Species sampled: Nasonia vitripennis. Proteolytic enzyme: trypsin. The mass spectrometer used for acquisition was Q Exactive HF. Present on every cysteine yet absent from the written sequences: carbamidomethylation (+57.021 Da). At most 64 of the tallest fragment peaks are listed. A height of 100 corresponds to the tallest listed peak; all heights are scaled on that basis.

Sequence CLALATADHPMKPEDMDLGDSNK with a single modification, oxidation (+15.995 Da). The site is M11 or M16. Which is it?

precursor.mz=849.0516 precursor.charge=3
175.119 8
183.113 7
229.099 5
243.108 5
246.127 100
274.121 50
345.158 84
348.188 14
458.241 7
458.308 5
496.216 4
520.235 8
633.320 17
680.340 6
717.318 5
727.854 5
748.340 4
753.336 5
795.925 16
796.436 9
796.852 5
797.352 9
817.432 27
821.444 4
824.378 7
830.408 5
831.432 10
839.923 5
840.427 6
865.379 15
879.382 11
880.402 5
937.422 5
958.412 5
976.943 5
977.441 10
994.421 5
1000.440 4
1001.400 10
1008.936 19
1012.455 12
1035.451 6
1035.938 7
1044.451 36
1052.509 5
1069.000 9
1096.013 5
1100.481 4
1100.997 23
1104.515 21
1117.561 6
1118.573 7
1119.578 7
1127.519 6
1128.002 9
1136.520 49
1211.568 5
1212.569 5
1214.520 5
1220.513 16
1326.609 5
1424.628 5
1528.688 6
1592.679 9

There is a fit between y8 at 879.382, y9 at 994.421 and y11 at 1220.513 and M11, and none between y8 at 879.382, y9 at 994.421 and y11 at 1220.513 and M16. The answer is M11, corresponding to CLALATADHPM[Oxidation]KPEDMDLGDSNK.

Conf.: 0.99
Ion assignments:
246.127: a2
274.121: b2
345.158: b3
348.188: y3
458.241: b4
520.235: y5
633.320: y6
748.340: y7
796.852: y14 2+
797.352: y14 2+ iso1
865.379: y15 2+
879.382: y8
958.412: y17 2+
976.943: y18-CH4SO 2+
977.441: y18-CH4SO 2+ iso1
994.421: y9
1008.936: y18 2+
1012.455: y19-CH4SO 2+
1035.451: y19-H2O 2+
1035.938: y19-NH3 2+
1044.451: y19 2+
1069.000: y20-CH4SO 2+
1100.997: y20 2+
1104.515: y21-CH4SO 2+
1127.519: y21-H2O 2+
1128.002: y21-NH3 2+
1136.520: y21 2+
1220.513: y11
1528.688: y14-CH4SO
1592.679: y14